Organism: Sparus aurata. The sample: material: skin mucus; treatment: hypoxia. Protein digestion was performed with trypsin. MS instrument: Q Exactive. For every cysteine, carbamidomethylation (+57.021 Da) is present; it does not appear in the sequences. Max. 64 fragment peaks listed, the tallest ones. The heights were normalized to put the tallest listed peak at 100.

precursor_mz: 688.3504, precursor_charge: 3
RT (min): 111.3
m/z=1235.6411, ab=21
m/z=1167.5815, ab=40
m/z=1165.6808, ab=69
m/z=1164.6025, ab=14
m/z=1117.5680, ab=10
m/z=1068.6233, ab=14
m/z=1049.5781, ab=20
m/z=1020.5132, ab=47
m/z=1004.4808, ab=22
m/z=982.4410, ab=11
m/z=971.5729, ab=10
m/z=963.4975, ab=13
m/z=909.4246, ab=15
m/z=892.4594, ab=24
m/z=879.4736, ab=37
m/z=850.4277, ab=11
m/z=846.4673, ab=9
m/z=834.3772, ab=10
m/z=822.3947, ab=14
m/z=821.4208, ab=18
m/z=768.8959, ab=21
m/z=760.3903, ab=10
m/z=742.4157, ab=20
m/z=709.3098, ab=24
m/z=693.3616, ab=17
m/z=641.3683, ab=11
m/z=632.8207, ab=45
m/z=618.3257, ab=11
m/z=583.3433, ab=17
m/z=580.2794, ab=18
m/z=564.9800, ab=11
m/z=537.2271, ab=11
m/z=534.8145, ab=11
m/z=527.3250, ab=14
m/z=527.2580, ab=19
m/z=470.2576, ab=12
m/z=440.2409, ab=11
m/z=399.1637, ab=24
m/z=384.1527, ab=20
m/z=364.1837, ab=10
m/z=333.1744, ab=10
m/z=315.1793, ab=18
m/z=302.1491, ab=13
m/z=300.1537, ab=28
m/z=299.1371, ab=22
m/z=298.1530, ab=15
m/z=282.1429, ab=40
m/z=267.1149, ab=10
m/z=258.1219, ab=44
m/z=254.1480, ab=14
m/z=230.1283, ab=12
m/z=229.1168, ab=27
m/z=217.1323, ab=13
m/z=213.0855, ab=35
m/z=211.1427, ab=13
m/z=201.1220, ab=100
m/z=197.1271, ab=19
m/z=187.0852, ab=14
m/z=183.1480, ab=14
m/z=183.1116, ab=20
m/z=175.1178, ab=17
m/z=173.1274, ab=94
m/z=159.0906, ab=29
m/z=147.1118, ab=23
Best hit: TVYYGMIADGIHTNPAALR [99%]
PTMs: none; Elemental formula: C92H143N25O27S; Calculated mass: 2062.0306 Da; Share of listed intensity explained: 34%; Bonds covered: 11 of 18; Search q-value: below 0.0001; Protein: N-acetylglucosamine-6-phosphate deacetylase (AMDHD2, A0A671VQU3); Protein's organism: Sparus aurata; Precursor neutral mass: 2062.029 Da
Ion assignments:
mz,ion
201.1220,b2+
173.1274,a2+
879.4736,y8+
768.8959,y15++
1235.6411,y12+
742.4157,y7+
384.1527,int. YYG
1049.5781,y10+
183.1116,b2-H2O+
175.1178,y1+
1164.6025,y11+
527.3250,y5+
302.1491,int. GMI
440.2409,y8++
641.3683,y6+
618.3257,y12++
850.4277,y16++
364.1837,b3+
760.3903,y15-NH3++
Likely co-fragmented peptide: EVAAPDWKPPPEATLVLTK [z=3] - y1+ 147.1118, b2+ 229.1168, b3+ 300.1537, y9+ 971.5729, y10+ 1068.6233, y11+ 1165.6808